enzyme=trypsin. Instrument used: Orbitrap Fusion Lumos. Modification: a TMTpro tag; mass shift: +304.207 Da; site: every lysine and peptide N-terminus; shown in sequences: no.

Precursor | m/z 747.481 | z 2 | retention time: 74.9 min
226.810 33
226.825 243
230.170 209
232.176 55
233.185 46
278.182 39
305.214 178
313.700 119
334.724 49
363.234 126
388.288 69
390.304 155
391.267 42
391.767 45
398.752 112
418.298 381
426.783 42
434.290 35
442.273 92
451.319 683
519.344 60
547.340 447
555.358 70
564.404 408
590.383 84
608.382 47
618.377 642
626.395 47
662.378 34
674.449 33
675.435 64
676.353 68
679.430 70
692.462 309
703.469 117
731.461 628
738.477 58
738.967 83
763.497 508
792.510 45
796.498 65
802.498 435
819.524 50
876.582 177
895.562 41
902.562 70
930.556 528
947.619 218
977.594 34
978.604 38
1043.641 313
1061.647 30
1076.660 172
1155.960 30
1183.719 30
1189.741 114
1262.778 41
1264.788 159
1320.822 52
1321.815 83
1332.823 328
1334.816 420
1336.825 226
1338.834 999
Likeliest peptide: LEAIAQIK [confident, 99%]
PTMs: only the fixed ones | Chemical formula: C56[13C]14H122N12[15N]4O18 | Share of listed intensity explained: 60% | Backbone bonds with an ion: 7 of 7 | Precursor neutral mass: 1492.947 Da
Fragment ions:
m/z 451.319: y1
m/z 564.404: y2
m/z 692.462: y3
m/z 763.497: y4
m/z 876.582: y5
m/z 947.619: y6
m/z 1076.660: y7
m/z 418.298: b1
m/z 547.340: b2
m/z 618.377: b3
m/z 731.461: b4
m/z 802.498: b5
m/z 930.556: b6
m/z 1043.641: b7
m/z 434.290: y1-NH3
m/z 674.449: y3-H2O
m/z 675.435: y3-NH3
m/z 390.304: a1
m/z 519.344: a2
m/z 590.383: a3
m/z 703.469: a4
m/z 902.562: a6
m/z 738.477: parent-H2O++
m/z 738.967: parent-NH3++
m/z 305.214: intact tag
Probably mixed in: HLAVAVTPVAGQLDLK [z=3] - b2 555.358, b3 626.395, y3 679.430, y4 792.510, b5 796.498, b6 895.562, y6 977.594